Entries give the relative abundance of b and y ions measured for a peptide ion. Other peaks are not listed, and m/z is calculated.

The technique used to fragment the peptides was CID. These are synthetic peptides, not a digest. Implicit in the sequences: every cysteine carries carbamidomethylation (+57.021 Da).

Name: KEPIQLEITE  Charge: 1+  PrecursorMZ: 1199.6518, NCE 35
951.551 | 999 (b_8); 1052.599 | 797 (b_9);
838.467 | 385 (b_7); 942.514 | 362 (y_8);
709.424 | 197 (b_6); 596.340 | 80 (b_5);
1071.557 | 68 (y_9); 732.377 | 48 (y_6);
468.282 | 47 (b_4); 604.319 | 17 (y_5);
845.461 | 7 (y_7); 491.235 | 7 (y_4);
355.198 | 6 (b_3); 362.192 | 4 (y_3)

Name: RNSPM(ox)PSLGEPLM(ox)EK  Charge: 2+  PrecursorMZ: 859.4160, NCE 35
1085.504 | 999 (b_10); 633.328 | 768 (y_5);
786.356 | 354 (b_7); 786.363 | 354 (b_14++);
819.392 | 346 (y_7); 602.271 | 234 (b_5);
1116.561 | 210 (y_10); 899.440 | 200 (b_8);
1295.641 | 173 (b_12); 721.842 | 127 (b_13++);
423.191 | 96 (y_3); 1442.677 | 92 (b_13);
956.462 | 73 (b_9); 1571.719 | 62 (b_14);
358.183 | 56 (b_3); 1360.649 | 53 (y_12);
932.476 | 52 (y_8); 781.365 | 46 (y_14++);
510.258 | 45 (y_9++); 762.370 | 43 (y_6);
1447.681 | 29 (y_13); 648.324 | 28 (b_12++);
680.828 | 26 (y_12++); 1182.557 | 23 (b_11);
699.324 | 22 (b_6); 591.782 | 22 (b_11++);
536.275 | 20 (y_4); 1019.508 | 18 (y_9);
455.236 | 16 (b_4); 724.344 | 14 (y_13++);
276.155 | 13 (y_2); 543.256 | 13 (b_10++);
466.742 | 13 (y_8++); 271.151 | 12 (b_2);
1263.596 | 9 (y_11); 1561.724 | 8 (y_14);
632.302 | 5 (y_11++); 410.199 | 3 (y_7++);
450.224 | 1 (b_8++)

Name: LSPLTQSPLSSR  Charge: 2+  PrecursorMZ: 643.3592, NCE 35
543.301 | 999 (y_10++); 875.458 | 69 (y_8);
774.410 | 51 (y_7); 559.320 | 50 (y_5);
586.817 | 25 (y_11++); 1085.595 | 24 (y_10);
512.308 | 19 (b_5); 727.398 | 17 (b_7);
411.260 | 15 (b_4); 937.535 | 11 (b_9);
349.183 | 11 (y_3); 988.542 | 8 (y_9);
298.176 | 7 (b_3); 1024.567 | 6 (b_10);
262.151 | 5 (y_2); 201.123 | 4 (b_2);
462.267 | 2 (y_4); 1111.599 | 2 (b_11);
646.352 | 2 (y_6); 824.451 | 2 (b_8);
1172.627 | 1 (y_11)

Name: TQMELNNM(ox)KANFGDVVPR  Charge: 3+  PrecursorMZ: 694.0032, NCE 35
925.948 | 999 (y_16++); 860.428 | 267 (y_15++);
642.357 | 214 (y_6); 739.364 | 188 (y_13++);
795.906 | 186 (y_14++); 789.425 | 116 (y_7);
230.114 | 110 (b_2); 682.343 | 103 (y_12++);
903.468 | 101 (y_8); 470.309 | 92 (y_4);
646.292 | 86 (b_11++); 585.336 | 85 (y_5);
589.271 | 75 (b_10++); 603.281 | 67 (b_5);
719.826 | 60 (b_12++); 805.851 | 59 (b_14++);
490.197 | 50 (b_4); 371.240 | 49 (y_3);
361.154 | 41 (b_3); 625.322 | 40 (y_11++);
272.172 | 39 (y_2); 974.505 | 36 (y_9);
748.337 | 32 (b_13++); 717.324 | 26 (b_6);
452.238 | 21 (y_8++); 831.367 | 17 (b_7);
551.804 | 14 (y_10++); 395.216 | 13 (y_7++);
953.445 | 12 (b_17++); 855.385 | 12 (b_15++);
1249.636 | 12 (y_11); 989.977 | 10 (y_17++);
1177.534 | 9 (b_10); 978.402 | 7 (b_8);
293.171 | 3 (y_5++); 1291.577 | 3 (b_11);
1102.600 | 3 (y_10); 1106.497 | 2 (b_9);
1495.667 | 1 (b_13)

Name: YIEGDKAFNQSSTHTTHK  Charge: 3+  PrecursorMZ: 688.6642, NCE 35
679.826 | 999 (y_12++); 670.810 | 593 (b_12++);
894.419 | 375 (y_16++); 959.440 | 183 (b_17++);
644.307 | 136 (y_11++); 829.898 | 124 (y_15++);
950.961 | 53 (y_17++); 623.326 | 48 (y_5);
743.873 | 48 (y_13++); 811.406 | 41 (y_7);
578.246 | 35 (b_5); 898.438 | 35 (y_8);
890.910 | 34 (b_16++); 486.267 | 33 (y_4);
627.293 | 32 (b_11++); 513.752 | 31 (y_9++);
840.387 | 30 (b_15++); 789.863 | 30 (b_14++);
924.446 | 27 (b_8); 724.374 | 27 (y_6);
406.197 | 26 (b_3); 406.206 | 26 (y_7++);
277.155 | 24 (b_2); 519.748 | 24 (b_9++);
583.777 | 21 (b_10++); 801.387 | 21 (y_14++);
389.193 | 20 (b_7++); 462.727 | 20 (b_8++);
463.219 | 20 (b_4); 570.773 | 18 (y_10++);
777.378 | 16 (b_7); 1140.539 | 16 (y_10);
706.341 | 13 (b_6); 1038.489 | 12 (b_9);
449.723 | 11 (y_8++); 362.690 | 11 (y_6++);
312.167 | 10 (y_5++); 284.172 | 10 (y_2);
353.674 | 9 (b_6++); 721.333 | 8 (b_13++);
385.219 | 8 (y_3); 1166.548 | 5 (b_10);
1340.612 | 4 (b_12); 1026.496 | 3 (y_9);
1441.659 | 2 (b_13); 1253.580 | 1 (b_11)

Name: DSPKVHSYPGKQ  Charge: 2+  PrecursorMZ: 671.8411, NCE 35
614.328 | 999 (y_11++); 429.246 | 489 (y_4);
914.437 | 447 (b_8); 598.807 | 413 (b_11++);
570.812 | 375 (y_10++); 915.468 | 224 (y_8);
816.400 | 189 (y_7); 664.341 | 150 (b_6);
592.309 | 97 (y_5); 527.282 | 90 (b_5);
1196.606 | 88 (b_11); 1068.511 | 59 (b_10);
679.341 | 49 (y_6); 751.373 | 42 (b_7);
522.285 | 35 (y_9++); 428.214 | 26 (b_4);
1011.489 | 25 (b_9); 275.171 | 23 (y_2);
1043.563 | 21 (y_9); 1140.616 | 20 (y_10);
332.193 | 19 (y_3); 340.174 | 8 (y_6++);
458.238 | 7 (y_8++); 300.119 | 6 (b_3);
506.248 | 4 (b_9++); 1227.648 | 1 (y_11)

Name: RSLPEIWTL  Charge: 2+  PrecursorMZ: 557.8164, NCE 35
492.269 | 999 (b_8++); 882.483 | 385 (b_7);
696.404 | 320 (b_6); 419.229 | 185 (y_3);
233.150 | 179 (y_2); 441.745 | 106 (b_7++);
983.531 | 75 (b_8); 357.224 | 67 (b_3);
583.320 | 60 (b_5); 758.408 | 59 (y_6);
532.313 | 25 (y_4); 871.492 | 8 (y_7);
348.706 | 6 (b_6++); 244.140 | 6 (b_2);
454.277 | 4 (b_4); 661.356 | 3 (y_5);
958.524 | 1 (y_8)

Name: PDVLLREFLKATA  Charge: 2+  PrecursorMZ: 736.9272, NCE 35
692.403 | 999 (b_12++); 641.880 | 822 (b_11++);
1083.620 | 765 (b_9); 630.887 | 678 (y_11++);
606.361 | 334 (b_10++); 970.536 | 218 (b_8);
694.425 | 188 (b_6); 1211.715 | 139 (b_10);
650.387 | 132 (y_6); 823.467 | 123 (b_7);
390.219 | 108 (y_7++); 390.235 | 108 (y_4);
688.401 | 86 (y_12++); 542.313 | 85 (b_9++);
503.319 | 69 (y_5); 1048.615 | 69 (y_9);
312.155 | 57 (b_3); 485.771 | 54 (b_8++);
935.531 | 49 (y_8); 425.239 | 41 (b_4);
538.324 | 37 (b_5); 779.430 | 30 (y_7);
524.811 | 25 (y_9++); 581.353 | 21 (y_10++);
213.087 | 21 (b_2); 412.237 | 19 (b_7++);
1282.752 | 18 (b_11); 1161.699 | 16 (y_10);
468.269 | 11 (y_8++); 1260.767 | 10 (y_11);
262.140 | 3 (y_3); 1383.799 | 2 (b_12)

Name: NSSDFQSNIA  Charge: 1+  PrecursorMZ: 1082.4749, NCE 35
993.427 | 999 (b_9); 679.268 | 88 (b_6);
679.341 | 88 (y_6); 880.343 | 78 (b_8);
766.300 | 42 (b_7); 532.273 | 22 (y_5);
881.400 | 16 (y_8); 551.210 | 15 (b_5);
968.432 | 11 (y_9); 794.368 | 11 (y_7);
404.141 | 5 (b_4); 404.214 | 5 (y_4)

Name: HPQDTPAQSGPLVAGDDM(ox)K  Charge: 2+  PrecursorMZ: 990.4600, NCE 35
921.931 | 999 (y_18++); 652.261 | 294 (y_6);
1328.659 | 185 (b_13); 1502.716 | 184 (y_15);
1401.668 | 175 (y_14); 873.404 | 168 (y_17++);
1617.742 | 147 (y_16); 1745.801 | 137 (y_17);
581.224 | 135 (y_5); 1105.519 | 132 (y_11);
1686.772 | 126 (b_17); 294.148 | 117 (y_2);
1399.696 | 101 (b_14); 1019.454 | 96 (b_10);
1018.487 | 95 (y_10); 409.175 | 94 (y_3);
962.433 | 94 (b_9); 751.329 | 85 (y_7);
875.401 | 82 (b_8); 961.466 | 81 (y_9);
478.204 | 74 (b_4); 1571.745 | 73 (b_16);
579.252 | 51 (b_5); 1229.591 | 40 (b_12);
1233.578 | 32 (y_12); 917.407 | 32 (b_18++);
747.342 | 30 (b_7); 843.890 | 26 (b_17++);
701.338 | 26 (y_14++); 524.202 | 23 (y_4);
1304.615 | 19 (y_13); 510.231 | 17 (b_10++);
553.263 | 16 (y_11++); 363.178 | 14 (b_3);
481.237 | 14 (y_9++); 1456.718 | 14 (b_15);
809.375 | 12 (y_16++); 617.293 | 11 (y_12++);
700.352 | 8 (b_14++); 615.299 | 8 (b_12++);
786.376 | 8 (b_16++); 1116.507 | 6 (b_11);
664.833 | 5 (b_13++); 1842.854 | 4 (y_18);
676.305 | 4 (b_6); 1833.807 | 3 (b_18)

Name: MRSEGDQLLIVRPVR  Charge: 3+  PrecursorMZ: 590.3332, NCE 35
547.364 | 999 (y_9++); 741.425 | 908 (y_13++);
676.272 | 751 (b_6); 797.940 | 515 (b_14++);
572.295 | 414 (b_10++); 633.388 | 382 (y_11++);
917.415 | 265 (b_8); 852.578 | 252 (y_7);
804.331 | 219 (b_7); 699.880 | 175 (b_12++);
371.240 | 165 (y_3); 1030.499 | 140 (b_9);
504.223 | 139 (b_4); 175.119 | 101 (y_1);
697.909 | 95 (y_12++); 515.753 | 93 (b_9++);
288.149 | 91 (b_2); 527.341 | 70 (y_4);
604.877 | 68 (y_10++); 739.494 | 66 (y_6);
459.211 | 63 (b_8++); 561.245 | 58 (b_5);
483.335 | 54 (y_8++); 626.410 | 47 (y_5);
370.250 | 41 (y_6++); 375.181 | 39 (b_3);
426.793 | 39 (y_7++); 748.406 | 36 (b_13++);
313.708 | 32 (y_5++); 1143.583 | 29 (b_10);
402.669 | 24 (b_7++); 338.640 | 24 (b_6++);
819.476 | 19 (y_14++); 1242.651 | 13 (b_11);
274.187 | 9 (y_2); 1093.720 | 9 (y_9);
281.126 | 8 (b_5++); 965.662 | 8 (y_8);
264.174 | 7 (y_4++); 186.124 | 6 (y_3++);
188.094 | 2 (b_3++)